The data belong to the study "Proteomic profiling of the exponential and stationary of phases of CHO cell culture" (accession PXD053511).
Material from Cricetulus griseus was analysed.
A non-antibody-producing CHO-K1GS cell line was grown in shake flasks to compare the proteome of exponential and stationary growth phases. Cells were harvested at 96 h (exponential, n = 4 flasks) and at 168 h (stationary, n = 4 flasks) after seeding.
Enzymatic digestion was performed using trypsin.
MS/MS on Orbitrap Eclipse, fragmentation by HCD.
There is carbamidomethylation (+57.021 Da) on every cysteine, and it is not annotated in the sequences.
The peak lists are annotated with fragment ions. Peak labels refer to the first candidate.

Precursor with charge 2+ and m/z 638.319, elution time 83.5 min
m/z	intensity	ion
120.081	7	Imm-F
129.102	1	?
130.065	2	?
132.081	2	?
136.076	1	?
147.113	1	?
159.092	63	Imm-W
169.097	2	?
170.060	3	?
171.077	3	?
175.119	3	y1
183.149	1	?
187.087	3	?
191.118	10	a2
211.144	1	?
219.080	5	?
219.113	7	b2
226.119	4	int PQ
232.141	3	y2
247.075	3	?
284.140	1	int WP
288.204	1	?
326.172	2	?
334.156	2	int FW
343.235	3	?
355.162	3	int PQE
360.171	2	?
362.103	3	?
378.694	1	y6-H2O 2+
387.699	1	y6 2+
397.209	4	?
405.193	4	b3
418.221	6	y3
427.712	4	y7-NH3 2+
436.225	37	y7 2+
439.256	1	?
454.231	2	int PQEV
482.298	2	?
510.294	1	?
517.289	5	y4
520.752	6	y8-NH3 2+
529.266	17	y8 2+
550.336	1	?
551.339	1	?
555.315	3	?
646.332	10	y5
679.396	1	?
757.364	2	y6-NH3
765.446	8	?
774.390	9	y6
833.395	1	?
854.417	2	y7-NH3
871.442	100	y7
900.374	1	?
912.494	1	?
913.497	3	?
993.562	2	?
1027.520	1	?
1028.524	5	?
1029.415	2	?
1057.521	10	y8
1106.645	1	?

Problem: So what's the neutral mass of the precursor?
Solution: Taking the proton mass 1.00728 off the m/z and then multiplying by 2 gives 1274.623 Da.

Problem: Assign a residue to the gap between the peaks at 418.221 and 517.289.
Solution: Taking the difference yields 99.068, in agreement with valine (V), residue mass 99.068.

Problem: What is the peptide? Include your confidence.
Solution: AFWPQEVWGR
ID confidence: 99%
Competing matches: none

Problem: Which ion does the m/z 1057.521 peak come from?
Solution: That peak, m/z 1057.521, is y8: the last 8 residues (WPQEVWGR), charge 1+.